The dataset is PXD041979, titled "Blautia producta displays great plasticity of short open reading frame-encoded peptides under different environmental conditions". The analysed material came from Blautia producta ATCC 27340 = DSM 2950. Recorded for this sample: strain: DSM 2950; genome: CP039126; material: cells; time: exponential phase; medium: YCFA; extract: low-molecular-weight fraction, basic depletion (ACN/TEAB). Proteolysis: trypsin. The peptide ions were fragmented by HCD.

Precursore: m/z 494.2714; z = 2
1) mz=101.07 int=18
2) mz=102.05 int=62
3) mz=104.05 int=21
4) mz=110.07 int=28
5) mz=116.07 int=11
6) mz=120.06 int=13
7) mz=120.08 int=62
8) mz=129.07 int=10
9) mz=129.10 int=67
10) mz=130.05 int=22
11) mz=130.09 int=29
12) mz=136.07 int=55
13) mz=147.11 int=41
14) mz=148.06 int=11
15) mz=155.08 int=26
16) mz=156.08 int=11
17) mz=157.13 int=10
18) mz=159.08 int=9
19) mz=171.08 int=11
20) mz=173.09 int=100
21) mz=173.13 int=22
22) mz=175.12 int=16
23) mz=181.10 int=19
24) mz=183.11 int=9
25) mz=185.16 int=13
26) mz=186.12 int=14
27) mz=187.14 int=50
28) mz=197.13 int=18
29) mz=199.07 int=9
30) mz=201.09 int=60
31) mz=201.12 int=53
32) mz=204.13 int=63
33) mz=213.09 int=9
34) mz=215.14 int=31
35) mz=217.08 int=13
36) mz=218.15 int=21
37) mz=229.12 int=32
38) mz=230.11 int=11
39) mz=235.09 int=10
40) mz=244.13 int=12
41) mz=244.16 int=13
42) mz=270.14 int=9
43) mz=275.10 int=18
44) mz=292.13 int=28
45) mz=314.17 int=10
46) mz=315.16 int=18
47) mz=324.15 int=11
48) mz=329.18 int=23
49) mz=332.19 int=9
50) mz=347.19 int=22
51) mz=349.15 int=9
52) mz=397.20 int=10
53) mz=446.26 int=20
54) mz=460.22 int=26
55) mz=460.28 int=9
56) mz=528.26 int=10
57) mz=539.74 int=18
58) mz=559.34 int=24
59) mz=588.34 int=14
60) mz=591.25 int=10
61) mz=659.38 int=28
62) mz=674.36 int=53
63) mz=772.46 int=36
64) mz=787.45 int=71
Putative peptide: AELDLVEAK
P(correct): 99%
Cleavages seen: 7 of 8
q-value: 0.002
Taxon: Blautia producta
Measured neutral mass: 986.528 Da
Ion assignments: 173.09 a2, 787.45 y7, 129.10 y1-H2O, 102.05 Imm-E, 201.09 b2, 674.36 y6, 201.12 y2-NH3, 147.11 y1, 130.09 y1-NH3, 559.34 y5, 329.18 y3-H2O, 347.19 y3, 218.15 y2, 446.26 y4
Another precursor seems to contribute: TLLAQTLAR [z=2] - 175.12 y1, 215.14 b2, 460.28 y4, 588.34 y5, 659.38 y6, 772.46 y7